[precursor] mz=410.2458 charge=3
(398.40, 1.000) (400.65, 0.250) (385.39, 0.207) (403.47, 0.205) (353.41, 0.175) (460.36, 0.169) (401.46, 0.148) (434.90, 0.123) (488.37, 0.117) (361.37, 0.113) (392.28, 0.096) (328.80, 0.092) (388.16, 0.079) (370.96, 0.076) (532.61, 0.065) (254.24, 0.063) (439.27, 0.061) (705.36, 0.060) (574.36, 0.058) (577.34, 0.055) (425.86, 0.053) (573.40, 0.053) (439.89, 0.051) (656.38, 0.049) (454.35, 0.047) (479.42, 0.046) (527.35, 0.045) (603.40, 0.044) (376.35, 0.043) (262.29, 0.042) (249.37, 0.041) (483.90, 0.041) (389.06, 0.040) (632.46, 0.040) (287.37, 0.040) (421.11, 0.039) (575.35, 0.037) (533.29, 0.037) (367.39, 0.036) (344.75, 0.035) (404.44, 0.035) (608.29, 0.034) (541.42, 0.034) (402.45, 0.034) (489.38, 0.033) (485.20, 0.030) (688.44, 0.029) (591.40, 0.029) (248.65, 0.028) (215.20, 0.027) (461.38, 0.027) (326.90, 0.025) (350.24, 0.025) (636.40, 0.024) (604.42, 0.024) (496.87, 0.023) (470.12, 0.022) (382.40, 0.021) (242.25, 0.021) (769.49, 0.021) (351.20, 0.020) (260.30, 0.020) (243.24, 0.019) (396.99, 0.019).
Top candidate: RPISSDLVTIK
Estimated confidence: 0.99
Monoisotopic mass: 1227.7187 Da; Error: -2.5 ppm; Matched intensity: 27%; Cleavages seen: 8 of 10; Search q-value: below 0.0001; Observed mass: 1227.716 Da; Order taken from the database: R1-P2, I10-K11
Fragment assignments:
(398.40, 1.000)[none] (400.65, 0.250)[none] (385.39, 0.207)[b7++] (403.47, 0.205)[none] (353.41, 0.175)[none] (460.36, 0.169)[y4] (401.46, 0.148)[none] (434.90, 0.123)[b8++] (488.37, 0.117)[y9++] (361.37, 0.113)[y3] (392.28, 0.096)[none] (328.80, 0.092)[b6++] (388.16, 0.079)[none] (370.96, 0.076)[none] (532.61, 0.065)[none] (254.24, 0.063)[b2] (439.27, 0.061)[none] (705.36, 0.060)[none] (574.36, 0.058)[none] (577.34, 0.055)[none] (425.86, 0.053)[none] (573.40, 0.053)[y5] (439.89, 0.051)[none] (656.38, 0.049)[b6] (454.35, 0.047)[b4] (479.42, 0.046)[none] (527.35, 0.045)[none] (603.40, 0.044)[none] (376.35, 0.043)[none] (262.29, 0.042)[none] (249.37, 0.041)[none] (483.90, 0.041)[none] (389.06, 0.040)[none] (632.46, 0.040)[none] (287.37, 0.040)[none] (421.11, 0.039)[none] (575.35, 0.037)[none] (533.29, 0.037)[none] (367.39, 0.036)[b3] (344.75, 0.035)[y6++] (404.44, 0.035)[none] (608.29, 0.034)[none] (541.42, 0.034)[b5] (402.45, 0.034)[none] (489.38, 0.033)[none] (485.20, 0.030)[none] (688.44, 0.029)[y6] (591.40, 0.029)[none] (248.65, 0.028)[none] (215.20, 0.027)[none] (461.38, 0.027)[y4 M+1] (326.90, 0.025)[none] (350.24, 0.025)[b3-NH3] (636.40, 0.024)[none] (604.42, 0.024)[none] (496.87, 0.023)[none] (470.12, 0.022)[none] (382.40, 0.021)[none] (242.25, 0.021)[y2-H2O] (769.49, 0.021)[b7] (351.20, 0.020)[none] (260.30, 0.020)[y2] (243.24, 0.019)[none] (396.99, 0.019)[none].

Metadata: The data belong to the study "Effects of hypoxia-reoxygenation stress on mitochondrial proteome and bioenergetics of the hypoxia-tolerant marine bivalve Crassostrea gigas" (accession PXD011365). Sample: Magallana gigas. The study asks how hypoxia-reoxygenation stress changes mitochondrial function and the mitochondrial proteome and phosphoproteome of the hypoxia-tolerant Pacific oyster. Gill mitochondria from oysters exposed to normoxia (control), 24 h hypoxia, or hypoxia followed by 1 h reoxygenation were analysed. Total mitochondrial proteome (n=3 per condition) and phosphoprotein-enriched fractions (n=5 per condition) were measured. Digested with trypsin. Fragment masses are of low resolution, good to about 0.5 m/z.